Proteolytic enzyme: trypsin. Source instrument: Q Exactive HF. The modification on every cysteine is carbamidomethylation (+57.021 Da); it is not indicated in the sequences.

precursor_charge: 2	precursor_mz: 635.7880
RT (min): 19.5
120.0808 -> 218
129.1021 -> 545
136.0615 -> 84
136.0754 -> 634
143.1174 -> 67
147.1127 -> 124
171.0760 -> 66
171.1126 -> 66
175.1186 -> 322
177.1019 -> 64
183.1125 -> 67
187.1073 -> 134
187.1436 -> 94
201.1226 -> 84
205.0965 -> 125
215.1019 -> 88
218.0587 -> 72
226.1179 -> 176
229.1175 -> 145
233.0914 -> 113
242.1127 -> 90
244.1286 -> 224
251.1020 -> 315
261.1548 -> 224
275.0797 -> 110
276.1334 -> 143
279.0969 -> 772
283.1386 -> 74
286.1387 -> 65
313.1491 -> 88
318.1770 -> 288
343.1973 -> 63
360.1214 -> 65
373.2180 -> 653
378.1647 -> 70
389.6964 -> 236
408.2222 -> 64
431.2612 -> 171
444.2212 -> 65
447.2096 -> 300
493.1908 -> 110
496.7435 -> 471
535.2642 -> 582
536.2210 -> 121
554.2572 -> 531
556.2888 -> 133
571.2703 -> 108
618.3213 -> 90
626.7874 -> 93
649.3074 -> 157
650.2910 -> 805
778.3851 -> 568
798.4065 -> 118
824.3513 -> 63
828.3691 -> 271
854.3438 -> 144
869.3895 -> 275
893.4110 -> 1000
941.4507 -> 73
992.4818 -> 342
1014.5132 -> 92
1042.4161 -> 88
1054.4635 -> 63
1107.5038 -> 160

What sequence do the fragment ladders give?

Precursor m/z 635.7880 at 2+ works out to 1269.561 Da neutral mass.

y ladder from the C-terminus, baseline water + proton = 19.018:
y1 175.1186: +156.1008 = R
y? 535.2642: +360.1456 = an unread stretch
y? 650.2910: +115.0268 = D
y? 778.3851: +128.0941 = K
y? 893.4110: +115.0259 = D
y? 992.4818: +99.0708 = V
y? 1107.5038: +115.0220 = D
Remaining mass between the last y ion and MH+: 163.06 = Y

Start at 1.007 (a proton) and follow the b series from the N-terminus:
b2 279.0969: +278.0896 = tentatively D + Y, or F + M, or M + M(+15.99), order unknown
b3 378.1647: +99.0678 = V
b4 493.1908: +115.0261 = D

These steps get as far as YDVDKD[360.1456 Da]R, leaving the gaps open.

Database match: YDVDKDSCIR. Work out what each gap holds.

SC(cam)I weighs 360.147, for the gap of 360.1456.
The whole peptide comes to 1269.566 Da, against 1269.561 measured.

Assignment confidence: 99%
Interpreted peaks:
175.1186: y1
535.2642: y4
650.2910: y5
778.3851: y6
389.6964: y6²⁺
893.4110: y7
447.2096: y7²⁺
992.4818: y8
496.7435: y8²⁺
1107.5038: y9
554.2572: y9²⁺
279.0969: b2
378.1647: b3
493.1908: b4
251.1020: a2
626.7874: parent-H2O²⁺
187.1073: internal DV-CO
215.1019: internal DV
244.1286: internal DK
343.1973: internal VDK
136.0754: Y immonium